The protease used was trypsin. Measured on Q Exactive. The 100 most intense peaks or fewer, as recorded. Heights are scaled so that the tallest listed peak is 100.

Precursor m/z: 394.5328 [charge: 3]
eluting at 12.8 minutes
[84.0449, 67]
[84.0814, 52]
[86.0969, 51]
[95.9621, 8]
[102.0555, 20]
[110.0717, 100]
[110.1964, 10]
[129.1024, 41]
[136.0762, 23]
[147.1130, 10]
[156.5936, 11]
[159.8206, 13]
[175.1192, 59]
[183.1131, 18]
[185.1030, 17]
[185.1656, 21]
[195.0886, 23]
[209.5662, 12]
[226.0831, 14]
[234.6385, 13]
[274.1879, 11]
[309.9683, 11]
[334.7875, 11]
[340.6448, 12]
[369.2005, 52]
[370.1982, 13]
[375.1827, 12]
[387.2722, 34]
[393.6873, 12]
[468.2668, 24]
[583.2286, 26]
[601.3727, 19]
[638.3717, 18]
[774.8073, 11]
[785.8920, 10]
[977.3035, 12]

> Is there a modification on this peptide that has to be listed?
No, there is none to report.

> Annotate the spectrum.
84.0449,immonium E-H2O
86.0969,immonium L/I
102.0555,a1
110.0717,immonium H
136.0762,immonium Y
156.5936,y2^2
175.1192,y1
185.1030,y3^2
195.0886,internal-HG
226.0831,b2-H2O
234.6385,y4^2
369.2005,y3
468.2668,y4
583.2286,b5-H2O
638.3717,y6

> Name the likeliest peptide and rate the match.
ENYHGLVGHR (high, 99%)

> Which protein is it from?
protein disulfide-isomerase (LOC103509307, A0A3Q0IYI0), residues 155 to 164.

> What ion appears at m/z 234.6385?
The peak at m/z 234.6385 is y4^2: the last 4 residues (VGHR), charge 2+.